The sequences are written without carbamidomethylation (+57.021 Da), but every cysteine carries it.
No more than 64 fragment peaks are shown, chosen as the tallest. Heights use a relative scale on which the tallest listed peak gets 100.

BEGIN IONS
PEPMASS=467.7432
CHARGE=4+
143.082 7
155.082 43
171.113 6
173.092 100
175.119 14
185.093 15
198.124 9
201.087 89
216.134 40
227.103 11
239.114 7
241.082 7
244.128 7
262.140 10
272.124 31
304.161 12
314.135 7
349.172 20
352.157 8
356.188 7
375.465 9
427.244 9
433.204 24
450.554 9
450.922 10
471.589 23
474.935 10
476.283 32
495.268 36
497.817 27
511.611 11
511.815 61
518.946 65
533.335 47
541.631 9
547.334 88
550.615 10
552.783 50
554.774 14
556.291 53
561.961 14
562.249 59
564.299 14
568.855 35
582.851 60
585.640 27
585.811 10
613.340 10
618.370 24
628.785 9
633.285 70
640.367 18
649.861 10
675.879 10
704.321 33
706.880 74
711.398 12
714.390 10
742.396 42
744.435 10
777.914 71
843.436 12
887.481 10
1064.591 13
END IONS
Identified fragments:
- 706.880: y13++
- 777.914: y15++
- 518.946: y15+++
- 742.396: y14++
- 495.268: y14+++
- 272.124: AEA internal
- 585.640: y17+++
- 471.589: y13+++
- 349.172: y3
- 185.093: b2
- 564.299: y5
- 561.961: y16+++
- 262.140: y2
- 649.861: y11++
- 585.811: y10++
- 314.135: b3
- 244.128: y2-H2O
Ranked matches:
#1 (ac)-AAEAAGGKYRSTVSKSKD (near certain, 99%)
Molecular formula: C78H130N24O29
Calculated mass: 1866.9436 Da
Bond coverage: 10 of 17
Protein match: Exocyst complex component 4 (Exoc4, O35382)
Taxon: Mus musculus
Precursor neutral mass: 1866.944 Da

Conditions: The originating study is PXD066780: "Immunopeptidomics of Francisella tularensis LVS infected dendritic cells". The peptides went into the measurement without being digested by a protease. Instrument of acquisition: Q Exactive.